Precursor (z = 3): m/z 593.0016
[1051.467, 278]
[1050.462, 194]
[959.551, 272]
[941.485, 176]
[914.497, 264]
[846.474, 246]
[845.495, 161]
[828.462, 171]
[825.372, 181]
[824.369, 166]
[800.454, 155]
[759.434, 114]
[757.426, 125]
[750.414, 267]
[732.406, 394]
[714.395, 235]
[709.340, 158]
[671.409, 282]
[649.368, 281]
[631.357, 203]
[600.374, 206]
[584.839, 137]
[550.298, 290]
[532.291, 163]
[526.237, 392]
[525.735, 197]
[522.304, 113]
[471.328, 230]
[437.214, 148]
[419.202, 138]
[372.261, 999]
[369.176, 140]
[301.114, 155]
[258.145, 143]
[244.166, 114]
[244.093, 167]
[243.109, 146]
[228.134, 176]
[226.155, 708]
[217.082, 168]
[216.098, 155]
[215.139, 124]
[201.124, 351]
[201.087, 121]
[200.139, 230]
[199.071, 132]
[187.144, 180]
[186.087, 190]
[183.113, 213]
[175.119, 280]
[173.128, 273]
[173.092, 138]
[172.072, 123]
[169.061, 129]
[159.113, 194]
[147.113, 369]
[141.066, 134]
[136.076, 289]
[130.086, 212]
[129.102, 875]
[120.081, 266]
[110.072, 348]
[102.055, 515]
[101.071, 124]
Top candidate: EGIHLVTINEAEVPKK [secure, 99%]
Mods: none; Chemical formula: C79H133N21O25; Calculated mass: 1775.9781 Da; Matched intensity: 44%; Backbone bonds with an ion: 11 of 15; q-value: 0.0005; From protein: Zinc finger matrin-type protein CG9776 (CG9776, Q9V468); Protein positions: 1144-1159; Protein's organism: Drosophila melanogaster; Observed mass: 1775.983 Da
Marked peaks: [(102.055, "a1"), (110.072, "imm H"), (129.102, "y1-H2O"), (130.086, "y1-NH3"), (147.113, "y1"), (169.061, "b2-H2O"), (372.261, "y3"), (419.202, "b4-H2O"), (437.214, "b4"), (471.328, "y4"), (522.304, "a5"), (532.291, "b5-H2O"), (550.298, "b5"), (600.374, "y5"), (631.357, "b6-H2O"), (649.368, "b6"), (671.409, "y6"), (732.406, "b7-H2O"), (750.414, "b7"), (800.454, "y7"), (845.495, "b8-H2O"), (914.497, "y8")]

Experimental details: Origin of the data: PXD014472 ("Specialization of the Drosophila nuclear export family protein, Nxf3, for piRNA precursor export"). The sample was obtained from Drosophila melanogaster. Recorded for this sample: strain: w1118; material: ovary; genotype: wild type (control); time: 3-5 days old; treatment: Nxf3 immunoprecipitation; extract: anti-Nxf3 immunoprecipitate, on-bead trypsin digest. Digest: trypsin. The peptide ions were fragmented by HCD; the mass spectrometer was Q Exactive HF.